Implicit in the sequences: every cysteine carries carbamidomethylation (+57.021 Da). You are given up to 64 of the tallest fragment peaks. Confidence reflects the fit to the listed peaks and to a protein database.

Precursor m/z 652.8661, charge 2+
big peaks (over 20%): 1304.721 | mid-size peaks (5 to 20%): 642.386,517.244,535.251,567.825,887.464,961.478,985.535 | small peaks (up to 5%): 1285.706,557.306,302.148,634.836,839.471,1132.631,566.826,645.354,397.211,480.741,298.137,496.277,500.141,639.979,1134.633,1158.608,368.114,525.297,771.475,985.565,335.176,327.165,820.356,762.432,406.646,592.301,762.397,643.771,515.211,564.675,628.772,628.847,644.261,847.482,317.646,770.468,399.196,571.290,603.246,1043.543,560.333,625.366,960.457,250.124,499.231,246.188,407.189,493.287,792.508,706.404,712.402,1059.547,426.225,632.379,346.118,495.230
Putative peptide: ATFSQKPAEVVK (near certain, 99%)
Formula: C59H97N15O18; Mass error: +3.1 ppm; Bond coverage: 8 of 11; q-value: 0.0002; Organism: Brucella abortus; Order not fixed by the main ion series: A1-T2, P7-E9
Fragment ions:
| m/z | ion |
|---|---|
| 302.148 | b3-H2O |
| 407.189 | b4 |
| 480.741 | b9^2 |
| 493.287 | y9^2 |
| 517.244 | b5-H2O |
| 535.251 | b5 |
| 566.826 | y10^2 |
| 571.290 | b11-NH3^2 |
| 642.386 | y6 |
| 770.468 | y7 |
| 985.565 | y9 |
| 1059.547 | b10 |
| 1132.631 | y10 |
| 1158.608 | b11 |
| 1304.721 | p |

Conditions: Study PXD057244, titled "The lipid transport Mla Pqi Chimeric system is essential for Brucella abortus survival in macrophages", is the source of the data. Sample source (organism): Brucella abortus. Recorded for this sample: material: cell lysate; extract: Strep-tag affinity pull-down of MpcA (MagStrep XT beads). Digest: trypsin. The mass spectrometer was timsTOF Pro.